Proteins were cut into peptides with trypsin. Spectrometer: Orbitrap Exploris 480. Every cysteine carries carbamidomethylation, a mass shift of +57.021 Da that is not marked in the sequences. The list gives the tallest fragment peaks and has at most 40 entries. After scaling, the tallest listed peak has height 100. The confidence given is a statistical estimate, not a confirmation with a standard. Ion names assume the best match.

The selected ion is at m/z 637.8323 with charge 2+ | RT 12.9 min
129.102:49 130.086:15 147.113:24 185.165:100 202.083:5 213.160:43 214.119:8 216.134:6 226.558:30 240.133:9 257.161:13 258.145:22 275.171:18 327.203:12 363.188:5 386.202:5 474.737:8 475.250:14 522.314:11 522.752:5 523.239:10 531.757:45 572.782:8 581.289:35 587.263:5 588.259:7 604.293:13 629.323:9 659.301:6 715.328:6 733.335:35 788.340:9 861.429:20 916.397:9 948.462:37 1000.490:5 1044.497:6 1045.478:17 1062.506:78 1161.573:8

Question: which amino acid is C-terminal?
K = lysine.

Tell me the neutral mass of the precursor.
1273.650 Da, which is the difference m/z − 1.00728 multiplied by 2.

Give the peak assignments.
y1	147.11
y2	275.17
y4	475.25
y5	604.29
y6	733.34
y7	861.43
y8	948.46
y8 2+	474.74
y9	1062.51
y9 2+	531.76
y10	1161.57
y10 2+	581.29
b2	213.16
b3	327.20
b9	1000.49
y1-H2O	129.10
y1-NH3	130.09
y2-H2O	257.16
y2-NH3	258.15
y3-H2O	386.20
y5-NH3	587.26
y6-H2O	715.33
y9-H2O	1044.50
y9-NH3	1045.48
y9-H2O 2+	522.75
y9-NH3 2+	523.24
y10-NH3 2+	572.78
a2	185.17
prec-NH3 2+	629.32
internal-NS	202.08
internal-VN	214.12
internal-SK	216.13

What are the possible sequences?
IVNSKEEAEQK (very high)

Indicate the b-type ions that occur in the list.
b2, b3 and b9.

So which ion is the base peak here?
The signal at m/z 185.165 is annotated a2: the first 2 residues (IV), charge 1+, minus CO.